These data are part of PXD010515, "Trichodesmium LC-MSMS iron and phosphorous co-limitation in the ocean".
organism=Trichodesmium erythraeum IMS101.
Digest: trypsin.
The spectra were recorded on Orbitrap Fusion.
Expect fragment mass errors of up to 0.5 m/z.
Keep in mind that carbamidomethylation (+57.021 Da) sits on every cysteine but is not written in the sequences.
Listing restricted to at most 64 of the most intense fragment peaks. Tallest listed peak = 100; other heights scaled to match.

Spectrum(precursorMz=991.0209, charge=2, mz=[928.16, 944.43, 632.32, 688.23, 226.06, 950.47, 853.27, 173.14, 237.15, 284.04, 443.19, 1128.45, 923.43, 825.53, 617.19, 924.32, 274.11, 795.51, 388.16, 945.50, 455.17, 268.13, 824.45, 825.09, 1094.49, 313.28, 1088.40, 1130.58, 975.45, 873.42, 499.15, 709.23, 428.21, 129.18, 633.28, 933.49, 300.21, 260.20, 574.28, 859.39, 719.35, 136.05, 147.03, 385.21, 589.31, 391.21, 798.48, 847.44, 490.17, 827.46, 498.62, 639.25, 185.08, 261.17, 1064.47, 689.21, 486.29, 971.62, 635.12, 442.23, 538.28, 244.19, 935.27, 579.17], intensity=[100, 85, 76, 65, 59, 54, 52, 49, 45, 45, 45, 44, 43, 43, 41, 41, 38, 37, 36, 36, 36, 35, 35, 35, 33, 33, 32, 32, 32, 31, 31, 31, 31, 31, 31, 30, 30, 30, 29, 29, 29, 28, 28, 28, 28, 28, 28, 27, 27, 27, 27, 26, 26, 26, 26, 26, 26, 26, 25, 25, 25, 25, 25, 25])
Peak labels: 147.03 (y1 +K) | 632.32 (y5) | 719.35 (y6 +S) | 847.44 (y7 +Q) | 944.43 (y8 +P) | 1128.45 (y10 +AL) | 824.45 (y14++) | 873.42 (y15++ +P) | 237.15 (b2 +VH) | 391.21 (b4 +PG) | 853.27 (b7 +EWF) | 688.23 (b6-H2O) | 633.28 (y5 isotope) | 689.21 (b6-H2O isotope) | 945.50 (y8 isotope)
Plausible peptides:
#1 VHPGEWFALPQSPQLFK - very high
Mods: none | Calculated monoisotopic mass: 1980.0258 Da | Precursor mass error: +0.7 ppm | Intensity explained: 28% | Bond coverage: 9 of 16 | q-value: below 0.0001 | Protein match: Aspartate--tRNA(Asp/Asn) ligase (aspS, Q112K0) | Residues: 189-205 | Observed mass: 1980.027 Da